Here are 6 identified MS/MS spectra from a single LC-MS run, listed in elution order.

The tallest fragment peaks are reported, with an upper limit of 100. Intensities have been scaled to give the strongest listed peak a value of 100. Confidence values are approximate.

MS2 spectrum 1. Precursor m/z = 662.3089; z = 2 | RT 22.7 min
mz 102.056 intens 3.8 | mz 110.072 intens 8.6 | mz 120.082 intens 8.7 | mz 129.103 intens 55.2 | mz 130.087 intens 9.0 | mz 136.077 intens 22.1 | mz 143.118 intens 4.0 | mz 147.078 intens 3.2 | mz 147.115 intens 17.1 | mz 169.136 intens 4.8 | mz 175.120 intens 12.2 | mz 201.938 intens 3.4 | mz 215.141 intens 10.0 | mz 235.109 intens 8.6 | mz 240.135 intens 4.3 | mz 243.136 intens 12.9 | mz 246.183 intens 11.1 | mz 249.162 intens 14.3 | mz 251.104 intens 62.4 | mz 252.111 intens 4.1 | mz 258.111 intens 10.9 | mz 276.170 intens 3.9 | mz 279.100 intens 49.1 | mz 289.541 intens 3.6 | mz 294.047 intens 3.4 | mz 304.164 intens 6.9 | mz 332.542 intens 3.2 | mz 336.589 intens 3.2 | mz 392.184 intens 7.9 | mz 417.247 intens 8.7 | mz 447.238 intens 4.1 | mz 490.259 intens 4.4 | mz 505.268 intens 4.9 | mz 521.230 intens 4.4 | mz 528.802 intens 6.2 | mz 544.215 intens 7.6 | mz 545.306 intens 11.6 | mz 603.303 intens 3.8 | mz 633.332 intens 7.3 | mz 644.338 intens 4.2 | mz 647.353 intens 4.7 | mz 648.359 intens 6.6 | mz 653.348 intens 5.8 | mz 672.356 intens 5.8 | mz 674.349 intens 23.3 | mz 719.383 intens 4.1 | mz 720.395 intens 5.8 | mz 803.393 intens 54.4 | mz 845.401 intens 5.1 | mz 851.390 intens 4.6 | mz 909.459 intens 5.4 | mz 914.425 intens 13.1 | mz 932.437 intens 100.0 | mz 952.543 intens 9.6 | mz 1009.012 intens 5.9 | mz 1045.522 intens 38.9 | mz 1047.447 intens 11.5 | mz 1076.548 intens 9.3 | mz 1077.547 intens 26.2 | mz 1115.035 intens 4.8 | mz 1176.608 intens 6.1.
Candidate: DYIEEEQLER
Estimated probability: 0.99
Mass error: +3.2 ppm
Backbone bonds with an ion: 8 of 9
Peak identities:
- 932.44: y7
- 251.10: a2
- 803.39: y6
- 279.10: b2
- 1045.52: y8
- 674.35: y5
- 136.08: imm(Y)
- 914.43: y7-H2O
- 243.14: internal-IE
- 175.12: y1
- 545.31: y4
- 258.11: internal-EQ
- 215.14: internal-IE-CO
- 417.25: y3
- 392.18: b3
- 304.16: y2
- 521.23: b4
- 102.06: imm(E)

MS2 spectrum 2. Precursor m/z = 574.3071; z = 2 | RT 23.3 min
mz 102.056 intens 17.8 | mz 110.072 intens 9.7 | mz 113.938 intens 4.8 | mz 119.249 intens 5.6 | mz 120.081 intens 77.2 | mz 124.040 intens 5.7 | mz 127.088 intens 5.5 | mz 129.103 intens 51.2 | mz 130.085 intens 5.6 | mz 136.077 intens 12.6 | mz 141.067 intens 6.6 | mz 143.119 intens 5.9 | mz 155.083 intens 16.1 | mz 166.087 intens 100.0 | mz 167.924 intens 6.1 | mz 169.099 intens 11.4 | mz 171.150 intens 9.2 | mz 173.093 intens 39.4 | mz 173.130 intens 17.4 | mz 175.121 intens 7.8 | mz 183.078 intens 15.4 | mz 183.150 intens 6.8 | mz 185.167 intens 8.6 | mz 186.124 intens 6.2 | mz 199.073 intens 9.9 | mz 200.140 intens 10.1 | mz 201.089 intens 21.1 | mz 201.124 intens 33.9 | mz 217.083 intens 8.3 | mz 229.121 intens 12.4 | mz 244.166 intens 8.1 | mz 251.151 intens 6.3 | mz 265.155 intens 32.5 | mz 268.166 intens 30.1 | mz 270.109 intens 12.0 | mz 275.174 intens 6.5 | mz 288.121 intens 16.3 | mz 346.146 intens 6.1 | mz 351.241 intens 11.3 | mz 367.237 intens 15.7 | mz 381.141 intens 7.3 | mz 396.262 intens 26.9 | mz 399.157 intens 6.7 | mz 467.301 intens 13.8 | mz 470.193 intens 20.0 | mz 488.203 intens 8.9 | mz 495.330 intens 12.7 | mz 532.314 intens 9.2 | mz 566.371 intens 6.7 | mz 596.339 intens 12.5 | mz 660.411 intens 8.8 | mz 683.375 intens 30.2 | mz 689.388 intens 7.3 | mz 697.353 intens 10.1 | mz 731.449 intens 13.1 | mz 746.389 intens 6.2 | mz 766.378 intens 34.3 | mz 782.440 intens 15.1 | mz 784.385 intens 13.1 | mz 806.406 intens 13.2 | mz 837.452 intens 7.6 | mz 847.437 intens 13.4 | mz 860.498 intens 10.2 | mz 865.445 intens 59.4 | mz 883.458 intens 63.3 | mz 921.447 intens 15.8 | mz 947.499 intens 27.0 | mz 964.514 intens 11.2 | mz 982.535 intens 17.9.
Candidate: EASEAKPAVVF
Estimated probability: 0.99
Mass error: +6.6 ppm
Backbone bonds with an ion: 8 of 10
Peak identities:
- 166.09: y1
- 120.08: imm(F)
- 883.46: b9
- 865.45: b9-H2O
- 173.09: a2
- 766.38: b8-H2O
- 265.16: y2
- 268.17: internal-PAV
- 396.26: internal-KPAV
- 201.09: b2
- 470.19: b5-H2O
- 982.54: b10
- 102.06: a1
- 288.12: b3
- 367.24: internal-PAVV
- 183.08: b2-H2O
- 784.39: b8
- 731.45: y7
- 270.11: b3-H2O
- 169.10: internal-PA
- 964.51: b10-H2O
- 860.50: y8
- 200.14: internal-AK
- 199.07: internal-SE-H2O
- 532.31: y5
- 488.20: b5
- 660.41: y6
- 217.08: internal-SE
- 399.16: b4-H2O

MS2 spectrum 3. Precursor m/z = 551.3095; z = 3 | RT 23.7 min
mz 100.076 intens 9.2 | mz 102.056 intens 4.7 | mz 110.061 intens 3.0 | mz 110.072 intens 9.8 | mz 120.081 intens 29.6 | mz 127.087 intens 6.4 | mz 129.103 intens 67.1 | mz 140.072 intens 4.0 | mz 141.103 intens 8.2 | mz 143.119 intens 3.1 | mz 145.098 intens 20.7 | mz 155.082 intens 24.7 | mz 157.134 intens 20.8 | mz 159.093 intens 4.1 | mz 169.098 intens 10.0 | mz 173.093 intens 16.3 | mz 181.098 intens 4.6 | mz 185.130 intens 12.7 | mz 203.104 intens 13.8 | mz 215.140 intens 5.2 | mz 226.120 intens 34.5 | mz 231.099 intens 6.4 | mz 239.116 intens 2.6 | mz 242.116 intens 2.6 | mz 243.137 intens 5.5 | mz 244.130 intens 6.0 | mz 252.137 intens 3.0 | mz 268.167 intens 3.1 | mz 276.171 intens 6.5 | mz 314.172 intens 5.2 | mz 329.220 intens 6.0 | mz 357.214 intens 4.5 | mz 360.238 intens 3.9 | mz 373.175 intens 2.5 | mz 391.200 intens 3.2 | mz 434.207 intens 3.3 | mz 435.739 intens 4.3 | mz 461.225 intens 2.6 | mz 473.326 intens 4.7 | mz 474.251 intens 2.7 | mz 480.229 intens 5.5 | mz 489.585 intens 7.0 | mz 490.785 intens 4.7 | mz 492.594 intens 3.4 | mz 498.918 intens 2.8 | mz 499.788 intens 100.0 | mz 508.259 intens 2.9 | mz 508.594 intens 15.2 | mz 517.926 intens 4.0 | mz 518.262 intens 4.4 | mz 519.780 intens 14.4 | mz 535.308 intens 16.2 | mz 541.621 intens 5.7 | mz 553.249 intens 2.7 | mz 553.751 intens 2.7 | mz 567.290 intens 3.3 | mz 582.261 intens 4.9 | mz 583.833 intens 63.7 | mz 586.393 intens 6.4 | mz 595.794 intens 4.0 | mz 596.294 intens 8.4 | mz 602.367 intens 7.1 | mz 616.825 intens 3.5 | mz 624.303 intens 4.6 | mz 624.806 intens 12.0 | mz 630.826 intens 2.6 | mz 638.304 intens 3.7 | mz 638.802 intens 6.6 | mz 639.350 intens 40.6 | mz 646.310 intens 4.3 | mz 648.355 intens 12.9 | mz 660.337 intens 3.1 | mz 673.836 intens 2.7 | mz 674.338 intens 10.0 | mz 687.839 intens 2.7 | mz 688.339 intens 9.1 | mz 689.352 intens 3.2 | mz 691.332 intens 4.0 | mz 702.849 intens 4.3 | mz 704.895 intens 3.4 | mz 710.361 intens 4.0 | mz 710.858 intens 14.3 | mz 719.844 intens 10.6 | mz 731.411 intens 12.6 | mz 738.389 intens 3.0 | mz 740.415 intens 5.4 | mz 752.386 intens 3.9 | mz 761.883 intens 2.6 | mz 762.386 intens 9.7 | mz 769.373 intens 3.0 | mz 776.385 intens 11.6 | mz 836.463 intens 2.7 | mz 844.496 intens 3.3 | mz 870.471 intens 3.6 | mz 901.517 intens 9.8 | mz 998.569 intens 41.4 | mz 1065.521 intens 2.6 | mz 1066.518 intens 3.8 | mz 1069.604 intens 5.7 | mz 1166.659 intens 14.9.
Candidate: ATAIEPAPGLEELGRK
Estimated probability: 0.99
Mass error: +7.6 ppm
Backbone bonds with an ion: 12 of 15
Peak identities:
- 499.79: y9(2+)
- 129.10: y1-H2O
- 583.83: y11(2+)
- 998.57: y9
- 639.35: y12-H2O(2+)
- 226.12: b3-H2O
- 155.08: b2-H2O
- 157.13: internal-AI-CO
- 145.10: a2
- 173.09: b2
- 535.31: y10(2+)
- 1166.66: y11
- 648.36: y12(2+)
- 185.13: internal-AI
- 731.41: y6
- 169.10: internal-PA
- 901.52: y8
- 141.10: internal-PA-CO
- 602.37: y5
- 244.13: b3
- 329.22: a4
- 1069.60: y10
- 243.14: internal-IE
- 740.42: y14(2+)
- 314.17: internal-AIE
- 215.14: internal-IE-CO
- 102.06: imm(E)
- 473.33: y4
- 490.79: y9-H2O(2+)
- 357.21: b4
- 360.24: y3
- 704.90: y13(2+)
- 844.50: y7
- 268.17: internal-PGL

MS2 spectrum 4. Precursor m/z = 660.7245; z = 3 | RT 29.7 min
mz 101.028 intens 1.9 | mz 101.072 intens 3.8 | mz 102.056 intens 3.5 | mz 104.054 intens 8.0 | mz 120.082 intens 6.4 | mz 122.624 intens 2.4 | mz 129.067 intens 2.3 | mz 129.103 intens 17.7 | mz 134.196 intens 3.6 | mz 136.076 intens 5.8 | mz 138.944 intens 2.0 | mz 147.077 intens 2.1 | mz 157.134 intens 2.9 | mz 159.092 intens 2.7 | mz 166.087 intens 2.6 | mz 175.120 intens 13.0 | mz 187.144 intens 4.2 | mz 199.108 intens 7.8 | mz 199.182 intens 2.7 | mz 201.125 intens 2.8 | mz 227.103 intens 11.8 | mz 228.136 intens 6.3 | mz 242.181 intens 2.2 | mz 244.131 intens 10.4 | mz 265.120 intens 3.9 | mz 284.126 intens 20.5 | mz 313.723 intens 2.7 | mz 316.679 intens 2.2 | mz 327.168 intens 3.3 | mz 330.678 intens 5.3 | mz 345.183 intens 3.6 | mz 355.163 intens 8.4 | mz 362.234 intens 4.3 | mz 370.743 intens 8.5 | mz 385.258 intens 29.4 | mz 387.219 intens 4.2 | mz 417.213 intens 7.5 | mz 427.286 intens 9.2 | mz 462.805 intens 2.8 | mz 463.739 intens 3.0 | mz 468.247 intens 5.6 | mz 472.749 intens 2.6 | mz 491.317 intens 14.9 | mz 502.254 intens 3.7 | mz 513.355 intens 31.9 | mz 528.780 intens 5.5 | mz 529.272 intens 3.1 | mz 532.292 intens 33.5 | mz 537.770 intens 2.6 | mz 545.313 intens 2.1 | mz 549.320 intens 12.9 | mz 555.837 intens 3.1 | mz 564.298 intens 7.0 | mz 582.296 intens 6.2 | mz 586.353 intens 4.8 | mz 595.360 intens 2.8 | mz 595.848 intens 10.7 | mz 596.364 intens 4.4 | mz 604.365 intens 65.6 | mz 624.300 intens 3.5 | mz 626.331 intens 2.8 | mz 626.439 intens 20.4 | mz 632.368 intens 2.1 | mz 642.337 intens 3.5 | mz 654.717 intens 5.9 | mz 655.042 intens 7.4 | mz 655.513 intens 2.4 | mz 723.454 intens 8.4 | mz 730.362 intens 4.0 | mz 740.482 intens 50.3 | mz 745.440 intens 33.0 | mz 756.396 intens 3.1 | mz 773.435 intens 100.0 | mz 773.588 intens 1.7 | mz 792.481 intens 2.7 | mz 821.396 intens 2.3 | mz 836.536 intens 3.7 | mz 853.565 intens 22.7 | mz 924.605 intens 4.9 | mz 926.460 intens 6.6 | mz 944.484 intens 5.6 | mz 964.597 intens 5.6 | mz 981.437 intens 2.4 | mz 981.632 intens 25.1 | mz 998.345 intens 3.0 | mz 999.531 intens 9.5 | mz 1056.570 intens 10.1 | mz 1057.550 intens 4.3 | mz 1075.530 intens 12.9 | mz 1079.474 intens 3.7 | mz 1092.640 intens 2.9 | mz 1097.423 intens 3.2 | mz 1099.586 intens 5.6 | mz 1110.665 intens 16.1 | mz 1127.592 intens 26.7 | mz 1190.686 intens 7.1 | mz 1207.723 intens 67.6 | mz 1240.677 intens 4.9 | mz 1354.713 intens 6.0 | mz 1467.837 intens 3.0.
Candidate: RIFDQIPEGALNIKPIR
Estimated probability: 0.99
Mass error: +10.1 ppm
Backbone bonds with an ion: 12 of 16
Peak identities:
- 773.44: b6
- 1207.72: y11
- 604.37: y11(2+)
- 740.48: y6
- 532.29: b4
- 745.44: a6
- 513.36: y4
- 385.26: y3
- 1127.59: b10
- 981.63: y9
- 853.57: y7
- 284.13: internal-PEG
- 626.44: y5
- 1110.67: y10
- 491.32: y9(2+)
- 175.12: y1
- 227.10: internal-PE
- 595.85: y11-NH3(2+)
- 999.53: b8
- 427.29: y7(2+)
- 370.74: y6(2+)
- 355.16: internal-PEGA
- 723.45: y6-NH3
- 199.11: internal-PE-CO
- 655.04: prec-NH3(3+)
- 1190.69: y11-NH3
- 564.30: b10(2+)
- 120.08: imm(F)
- 228.14: internal-LN
- 1354.71: b12
- 654.72: prec-H2O(3+)
- 468.25: internal-QIPE
- 964.60: y9-NH3
- 528.78: b9(2+)
- 330.68: b5(2+)
- 924.61: y8
- 1240.68: b11
- 362.23: y6-NH3(2+)
- 387.22: b6(2+)
- 101.07: imm(Q)
- 836.54: y7-NH3
- 642.34: b5-H2O
- 102.06: imm(E)
- 555.84: y10(2+)
- 462.81: y8(2+)
- 595.36: y11-H2O(2+)
- 313.72: y5(2+)
- 129.07: internal-GA

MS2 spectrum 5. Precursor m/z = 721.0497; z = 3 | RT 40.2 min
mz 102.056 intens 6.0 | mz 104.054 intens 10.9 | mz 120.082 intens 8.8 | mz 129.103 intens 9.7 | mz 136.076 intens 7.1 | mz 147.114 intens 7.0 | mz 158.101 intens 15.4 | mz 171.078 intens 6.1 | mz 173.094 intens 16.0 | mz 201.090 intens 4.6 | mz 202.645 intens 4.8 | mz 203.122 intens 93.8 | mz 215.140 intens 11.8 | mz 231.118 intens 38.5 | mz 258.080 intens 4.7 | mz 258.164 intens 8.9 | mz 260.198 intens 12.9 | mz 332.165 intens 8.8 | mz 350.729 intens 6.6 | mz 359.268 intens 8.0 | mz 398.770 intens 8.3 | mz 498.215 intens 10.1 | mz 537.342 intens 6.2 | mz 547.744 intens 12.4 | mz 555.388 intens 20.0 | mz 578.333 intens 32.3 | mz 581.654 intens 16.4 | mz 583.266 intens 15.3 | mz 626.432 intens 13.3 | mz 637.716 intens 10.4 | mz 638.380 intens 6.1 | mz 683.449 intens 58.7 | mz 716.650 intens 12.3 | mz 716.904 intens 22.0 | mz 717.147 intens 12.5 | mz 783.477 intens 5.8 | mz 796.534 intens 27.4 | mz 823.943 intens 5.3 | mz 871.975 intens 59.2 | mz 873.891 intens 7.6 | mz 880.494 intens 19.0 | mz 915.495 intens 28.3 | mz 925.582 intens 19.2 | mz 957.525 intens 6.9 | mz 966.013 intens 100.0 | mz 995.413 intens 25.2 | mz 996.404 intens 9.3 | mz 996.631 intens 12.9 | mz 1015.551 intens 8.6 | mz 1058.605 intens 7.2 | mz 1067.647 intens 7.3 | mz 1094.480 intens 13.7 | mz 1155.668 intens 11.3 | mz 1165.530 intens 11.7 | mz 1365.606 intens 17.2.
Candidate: MVTSPDEAAAVAAEIGAPVVIK with a sodium ion in place of a proton (+21.982 Da) (unlocalised)
Estimated probability: 0.90
Peak identities:
- 966.01: y20(2+)
- 203.12: a2
- 871.98: y18(2+)
- 683.45: y7
- 231.12: b2
- 915.50: y19(2+)
- 796.53: y8
- 995.41: b10
- 555.39: y5
- 925.58: y9
- 1365.61: b14
- 173.09: internal-EA-CO
- 1094.48: b11
- 626.43: y6
- 260.20: y2
- 1165.53: b12
- 104.05: imm(M)
- 129.10: y1-H2O
- 332.17: b3
- 1015.55: y21(2+)
- 398.77: y8(2+)
- 359.27: y3
- 1067.65: y11
- 147.11: y1
- 102.06: imm(E)
- 201.09: internal-EA

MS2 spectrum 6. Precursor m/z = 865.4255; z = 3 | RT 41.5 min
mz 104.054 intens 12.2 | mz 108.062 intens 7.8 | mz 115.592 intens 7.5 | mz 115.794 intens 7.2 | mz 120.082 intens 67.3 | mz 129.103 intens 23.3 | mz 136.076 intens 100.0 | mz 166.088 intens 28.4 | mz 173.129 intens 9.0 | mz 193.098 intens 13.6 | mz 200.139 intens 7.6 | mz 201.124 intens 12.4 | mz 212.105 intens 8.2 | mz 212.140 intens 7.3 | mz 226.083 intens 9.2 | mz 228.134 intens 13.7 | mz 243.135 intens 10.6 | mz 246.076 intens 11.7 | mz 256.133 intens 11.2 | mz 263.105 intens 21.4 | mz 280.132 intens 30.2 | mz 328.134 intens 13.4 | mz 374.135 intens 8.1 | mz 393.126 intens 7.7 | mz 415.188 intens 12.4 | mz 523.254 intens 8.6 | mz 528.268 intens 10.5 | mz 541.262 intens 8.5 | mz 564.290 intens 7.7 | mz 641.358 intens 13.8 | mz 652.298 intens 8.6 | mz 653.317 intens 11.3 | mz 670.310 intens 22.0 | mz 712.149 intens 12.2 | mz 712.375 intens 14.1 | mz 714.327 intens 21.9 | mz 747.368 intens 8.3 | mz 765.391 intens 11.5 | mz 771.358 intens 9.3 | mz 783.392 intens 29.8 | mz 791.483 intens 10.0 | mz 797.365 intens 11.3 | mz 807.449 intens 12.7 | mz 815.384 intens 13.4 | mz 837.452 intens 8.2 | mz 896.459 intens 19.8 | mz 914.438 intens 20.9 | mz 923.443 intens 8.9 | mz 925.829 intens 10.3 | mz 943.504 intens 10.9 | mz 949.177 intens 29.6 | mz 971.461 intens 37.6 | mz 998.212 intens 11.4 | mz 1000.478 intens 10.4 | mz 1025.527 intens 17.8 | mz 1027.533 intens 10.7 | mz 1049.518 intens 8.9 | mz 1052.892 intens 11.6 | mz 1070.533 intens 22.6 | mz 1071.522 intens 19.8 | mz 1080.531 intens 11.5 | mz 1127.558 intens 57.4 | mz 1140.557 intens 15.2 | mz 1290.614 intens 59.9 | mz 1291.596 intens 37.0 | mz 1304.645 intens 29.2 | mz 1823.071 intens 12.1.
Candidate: GAYEHGVTVGVGYPGTPSTEILENF
Estimated probability: 0.90
Mass error: +8.1 ppm
Backbone bonds with an ion: 10 of 24
Peak identities:
- 136.08: imm(Y)
- 120.08: imm(F)
- 1290.61: b13
- 1127.56: b12
- 971.46: b10
- 280.13: y2
- 1304.65: y12
- 166.09: y1
- 1070.53: b11
- 714.33: b7
- 263.11: y2-NH3
- 914.44: b9
- 641.36: internal-PSTEIL
- 815.38: b8
- 201.12: internal-VT
- 415.19: internal-PSTE
- 797.37: b8-H2O
- 256.13: internal-PGT
- 243.14: internal-EI
- 528.27: internal-PSTEI
- 173.13: internal-VT-CO
- 1049.52: y9
- 541.26: internal-PGTPST
- 747.37: y6-NH3
- 564.29: b12(2+)

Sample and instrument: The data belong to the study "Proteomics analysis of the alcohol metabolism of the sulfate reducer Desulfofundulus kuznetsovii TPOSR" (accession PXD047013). The sample was taken from Desulfofundulus sp. TPOSR. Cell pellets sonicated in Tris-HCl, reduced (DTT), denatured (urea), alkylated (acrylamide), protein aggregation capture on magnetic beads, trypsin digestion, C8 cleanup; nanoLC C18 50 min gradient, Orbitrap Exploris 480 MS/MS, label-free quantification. Experimental condition: strain: TPOSR (DSM 110707); genome: GCF_011393055.1; material: cells; treatment: methanol (20 mM) as electron donor; time: mid-exponential phase. Proteins were proteolysed with trypsin. Run on Orbitrap Exploris 480, fragmented with HCD.